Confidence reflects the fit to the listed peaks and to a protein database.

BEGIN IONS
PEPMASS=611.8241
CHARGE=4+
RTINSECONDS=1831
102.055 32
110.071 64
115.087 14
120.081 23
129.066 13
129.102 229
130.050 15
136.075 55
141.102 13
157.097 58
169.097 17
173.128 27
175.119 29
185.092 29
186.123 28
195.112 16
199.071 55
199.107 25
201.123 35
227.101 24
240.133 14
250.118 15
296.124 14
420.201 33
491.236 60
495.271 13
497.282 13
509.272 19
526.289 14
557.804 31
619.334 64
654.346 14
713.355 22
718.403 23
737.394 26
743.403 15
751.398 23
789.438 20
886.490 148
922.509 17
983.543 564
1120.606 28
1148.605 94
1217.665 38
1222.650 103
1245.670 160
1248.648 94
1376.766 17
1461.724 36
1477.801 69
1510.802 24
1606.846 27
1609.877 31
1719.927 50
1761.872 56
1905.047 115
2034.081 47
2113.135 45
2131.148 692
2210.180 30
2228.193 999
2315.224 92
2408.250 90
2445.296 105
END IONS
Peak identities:
| m/z | ion |
|---|---|
| 175.119 | y1 +R |
| 420.201 | y4 +GGM |
| 491.236 | y5 +A |
| 619.334 | y6 +K |
| 718.403 | y7 +V |
| 789.438 | y8 +A |
| 886.490 | y9 +P |
| 983.543 | y10 +P |
| 1120.606 | y11 +H |
| 1376.766 | y14 +KAG |
| 1477.801 | y15 +T |
| 1606.846 | y16 +E |
| 1719.927 | y17 +L |
| 1905.047 | y19 +GK |
| 2034.081 | y20 +E |
| 2131.148 | y21 +P |
| 2228.193 | y22 +P |
| 743.403 | y22(3+) |
| 557.804 | y22(4+) |
| 2315.224 | y23 +S |
| 130.050 | b1 +[+42.0106]-S |
| 1461.724 | b14 |
| 2113.135 | y21-H2O |
| 2210.180 | y22-H2O |
| 199.071 | b2-H2O |
| 296.124 | b3-H2O |
| 102.055 | a1 |
| 129.066 | int AG |
| 141.102 | int PA-CO |
| 157.097 | int SP-CO |
| 169.097 | int PA |
| 185.092 | int SP |
| 186.123 | int GK |
| 195.112 | int PP |
| 199.107 | int PE-CO |
| 227.101 | int PE |
| 509.272 | int PPEGK |
| 654.346 | int PEGKLE |
| 110.071 | immonium H |
Top candidate: [+42.0106]-SSPPEGKLETKAGHPPAVKAGGMR
Match confidence: almost certain
Modifications: acetylation on the N-terminus | Explained intensity: 73% | Cleavages seen: 18 of 23 | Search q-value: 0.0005 | Protein match: Death-associated protein 1 (Dap, Q91XC8) | Species: Mus musculus | Residues whose order the peaks leave open: G6-K7, K11-G13, G21-M23

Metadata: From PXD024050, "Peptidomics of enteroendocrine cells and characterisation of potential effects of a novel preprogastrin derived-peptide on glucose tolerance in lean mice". The sample was sourced from Mus musculus. The samples were not digested with a protease. Instrument | Q Exactive.